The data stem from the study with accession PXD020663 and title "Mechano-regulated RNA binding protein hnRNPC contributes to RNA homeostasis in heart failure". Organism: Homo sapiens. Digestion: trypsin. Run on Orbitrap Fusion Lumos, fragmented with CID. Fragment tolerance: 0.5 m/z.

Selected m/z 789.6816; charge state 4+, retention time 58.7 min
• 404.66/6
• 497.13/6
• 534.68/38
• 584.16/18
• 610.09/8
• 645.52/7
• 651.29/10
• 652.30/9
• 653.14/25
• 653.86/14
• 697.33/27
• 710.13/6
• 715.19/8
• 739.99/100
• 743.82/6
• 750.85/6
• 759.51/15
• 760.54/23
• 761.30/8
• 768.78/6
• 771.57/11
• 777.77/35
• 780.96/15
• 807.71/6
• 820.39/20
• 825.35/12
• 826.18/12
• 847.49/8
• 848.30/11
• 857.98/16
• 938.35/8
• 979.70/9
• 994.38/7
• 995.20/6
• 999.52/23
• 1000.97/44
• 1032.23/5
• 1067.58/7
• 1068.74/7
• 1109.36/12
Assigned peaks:
497.13: y4
584.16: y5 +S
697.33: y6 +L
825.35: y7 +Q
938.35: y8 +I
1067.58: y9 +E
534.68: y9^2+
777.77: y13^2+
651.29: b3^2+ +(tmtpro)-K(tmtpro)K(tmtpro)M
743.82: b5^2+ +EG
857.98: b7^2+ +DL
979.70: b9^2+ +NE
1109.36: b11^2+ +ME
739.99: b11^3+
820.39: b13^3+ +IQ
768.78: y13-H2O^2+
Likeliest peptide: (tmtpro)-K(tmtpro)K(tmtpro)MEGDLNEMEIQLSHANR (high)
Modified residues: a TMTpro tag on the N-terminus, a TMTpro tag on K1 and a TMTpro tag on K2; Elemental formula: C116[13C]21H230N32[15N]6O41S2; Monoisotopic mass: 3154.7049 Da; Mass error: -2.4 ppm; Intensity explained: 53%; Stretches of unproven order: K1-M3, E4-G5, N8-E9, H16-R19